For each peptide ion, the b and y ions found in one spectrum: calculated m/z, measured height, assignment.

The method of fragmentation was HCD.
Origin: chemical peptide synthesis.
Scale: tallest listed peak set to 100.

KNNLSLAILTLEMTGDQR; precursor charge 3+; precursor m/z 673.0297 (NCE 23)
- 175.119	21 "y1"
- 303.178	30 "y2"
- 418.204	19 "y3"
- 418.682	6 "y7++"
- 427.758	10 "b8++"
- 475.224	100 "y8++"
- 475.226	100 "y4"
- 484.300	27 "b9++"
- 525.748	7 "y9++"
- 534.824	47 "b10++"
- 576.274	75 "y5"
- 655.888	33 "b12++"
- 670.388	7 "b6"
- 674.350	7 "y12++"
- 707.314	72 "y6"
- 721.408	7 "b13++"
- 741.425	30 "b7"
- 771.932	17 "b14++"
- 836.357	100 "y7"
- 854.509	57 "b8"
- 949.441	38 "y8"
- 967.594	38 "b9"
- 1050.488	30 "y9"
- 1068.641	29 "b10"

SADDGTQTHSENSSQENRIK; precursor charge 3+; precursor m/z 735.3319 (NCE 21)
- 159.076	38 "b2"
- 274.103	24 "b3"
- 389.130	30 "b4"
- 547.199	11 "b6"
- 646.315	10 "y11++"
- 714.845	22 "y12++"
- 765.369	18 "y13++"
- 829.398	29 "y14++"
- 879.922	24 "y15++"
- 908.433	65 "y16++"
- 965.946	51 "y17++"
- 1023.460	100 "y18++"
- 1029.441	9 "b19++"

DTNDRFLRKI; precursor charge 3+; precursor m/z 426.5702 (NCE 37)
- 132.102	7 "y1"
- 217.082	9 "b2"
- 260.197	12 "y2"
- 331.125	1 "b3"
- 338.729	3 "y5++"
- 416.298	22 "y3"
- 416.779	52 "y6++"
- 474.293	29 "y7++"
- 509.757	4 "b8++"
- 529.382	19 "y4"
- 531.314	100 "y8++"
- 581.838	28 "y9++"
- 602.253	2 "b5"
- 676.450	25 "y5"

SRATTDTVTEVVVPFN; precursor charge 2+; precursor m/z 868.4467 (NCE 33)
- 133.061	5 "y1"
- 280.129	15 "y2"
- 377.182	100 "y3"
- 416.225	2 "b4"
- 416.712	5 "b8++"
- 467.235	6 "b9++"
- 476.250	11 "y4"
- 531.757	13 "b10++"
- 581.291	14 "b11++"
- 632.300	15 "b6"
- 733.348	6 "b7"
- 832.416	14 "b8"
- 933.464	5 "b9"
- 1062.506	50 "b10"
- 1161.575	31 "b11"
- 1260.643	46 "b12"
- 1359.711	81 "b13"

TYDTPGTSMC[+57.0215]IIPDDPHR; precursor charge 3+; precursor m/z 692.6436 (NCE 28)
- 175.119	11 "y1"
- 265.118	13 "b2"
- 368.672	21 "y6++"
- 380.145	14 "b3"
- 409.231	29 "y3"
- 425.214	4 "y7++"
- 481.193	10 "b4"
- 524.258	4 "y4"
- 736.337	100 "y6"
- 798.369	40 "y14++"
- 848.893	4 "y15++"
- 849.421	19 "y7"
- 962.505	11 "y8"
- 1114.418	6 "b10"

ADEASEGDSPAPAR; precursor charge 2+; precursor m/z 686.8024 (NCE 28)
- 175.119	6 "y1"
- 187.071	45 "b2"
- 246.156	3 "y2"
- 316.114	64 "b3"
- 343.209	49 "y3"
- 387.151	35 "b4"
- 414.246	6 "y4"
- 450.215	2 "y9++"
- 474.183	14 "b5"
- 493.731	3 "y10++"
- 511.299	57 "y5"
- 529.249	4 "y11++"
- 593.770	8 "y12++"
- 598.331	51 "y6"
- 603.226	10 "b6"
- 651.284	1 "y13++"
- 660.247	3 "b7"
- 713.358	21 "y7"
- 770.379	100 "y8"
- 775.274	8 "b8"
- 862.306	8 "b9"
- 899.422	50 "y9"
- 986.454	87 "y10"
- 1030.396	6 "b11"
- 1057.491	29 "y11"
- 1186.533	6 "y12"

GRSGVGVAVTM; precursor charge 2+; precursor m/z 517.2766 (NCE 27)
- 150.058	25 "y1"
- 251.106	79 "y2"
- 307.174	4 "b7++"
- 342.693	18 "b8++"
- 350.174	8 "y3"
- 392.227	10 "b9++"
- 421.212	3 "y4"
- 442.751	24 "b10++"
- 457.252	4 "b5"
- 514.273	3 "b6"
- 577.301	1 "y6"
- 613.342	21 "b7"
- 684.379	65 "b8"
- 783.447	100 "b9"
- 884.495	20 "b10"

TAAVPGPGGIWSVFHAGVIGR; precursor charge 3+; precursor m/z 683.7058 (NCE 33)
- 173.092	32 "b2"
- 175.119	6 "y1"
- 244.129	79 "b3"
- 343.198	11 "b4"
- 345.224	3 "y3"
- 355.209	3 "y7++"
- 501.314	10 "y5"
- 572.352	9 "y6"
- 614.833	5 "y11++"
- 709.410	9 "y7"
- 728.396	4 "y14++"
- 776.923	20 "y15++"
- 805.434	18 "y16++"
- 853.960	100 "y17++"
- 856.479	14 "y8"
- 903.494	3 "y18++"
- 955.547	7 "y9"
- 1042.579	12 "y10"
- 1228.659	17 "y11"